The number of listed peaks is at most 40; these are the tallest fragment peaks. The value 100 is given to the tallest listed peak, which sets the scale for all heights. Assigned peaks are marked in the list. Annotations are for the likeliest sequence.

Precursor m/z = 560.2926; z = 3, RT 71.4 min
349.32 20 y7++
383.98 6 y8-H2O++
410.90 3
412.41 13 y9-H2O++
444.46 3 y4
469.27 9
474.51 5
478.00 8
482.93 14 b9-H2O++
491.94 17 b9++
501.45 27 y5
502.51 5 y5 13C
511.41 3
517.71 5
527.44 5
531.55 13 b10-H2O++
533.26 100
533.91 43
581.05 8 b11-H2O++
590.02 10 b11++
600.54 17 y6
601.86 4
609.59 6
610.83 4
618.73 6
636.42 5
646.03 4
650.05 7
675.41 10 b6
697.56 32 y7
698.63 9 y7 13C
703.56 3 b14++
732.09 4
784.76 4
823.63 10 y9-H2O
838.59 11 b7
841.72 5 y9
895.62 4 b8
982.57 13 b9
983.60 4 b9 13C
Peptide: ARGFDQYGSPVGGLVR, probability 99%
Modifications: none | Mass error: -1.6 ppm | Cleavages seen: 8 of 15

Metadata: Origin (species): Haloferax volcanii. The study maps the protein-protein interaction network of archaeal translation initiation factors and RNA polymerase subunits in Haloferax volcanii. N-terminally His6-tagged baits were overproduced in deletion or wild-type strains, affinity isolated under high salt, and co-isolated proteins identified by LC-MS/MS, with DHFR-overproducing and empty-vector strains as negative controls, in three biological replicates. Sample conditions: material: cytoplasmic extract, nickel affinity eluate; extract: His6-tag co-affinity isolation, tryptic digest. Enzyme used for proteolysis: trypsin. How were the spectra acquired? On LTQ Orbitrap Velos, using CID. Fragment tolerance: 0.5 m/z.